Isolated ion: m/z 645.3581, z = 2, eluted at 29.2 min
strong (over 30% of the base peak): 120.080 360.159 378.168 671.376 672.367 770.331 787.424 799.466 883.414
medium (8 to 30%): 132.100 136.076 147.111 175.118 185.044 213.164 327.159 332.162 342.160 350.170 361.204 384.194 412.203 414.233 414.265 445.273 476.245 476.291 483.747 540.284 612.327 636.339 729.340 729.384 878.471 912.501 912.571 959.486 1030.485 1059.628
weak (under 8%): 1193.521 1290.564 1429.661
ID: (+42.01)-TSFLKPENALK [0.99]
Modified residues: acetylation on the N-terminus | Bonds covered: 7 of 10 | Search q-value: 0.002 | Source protein: Eukaryotic translation initiation factor 3 subunit A (LOC101497832, A0A1S3E208) | Species: Cicer arietinum | Stretches of unproven order: T1-S2, P6-E7, A9-L10
Fragment assignments:
- 671.38: y6
- 799.47: y7
- 120.08: F immonium
- 378.17: b3
- 360.16: b3-H2O
- 147.11: y1
- 350.17: a3
- 445.27: y4
- 476.29: internal-SFLK
- 959.49: b8
- 1059.63: y9

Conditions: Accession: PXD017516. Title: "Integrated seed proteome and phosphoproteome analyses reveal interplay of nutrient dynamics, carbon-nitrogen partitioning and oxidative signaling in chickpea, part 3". Biological source: Cicer arietinum. Phenol extraction with methanolic ammonium acetate precipitation, TFE-based in-solution trypsin digestion, TiO2 phosphopeptide enrichment; LC-MS/MS on TripleTOF 6600. For digestion, trypsin was used. Instrument = TripleTOF 6600.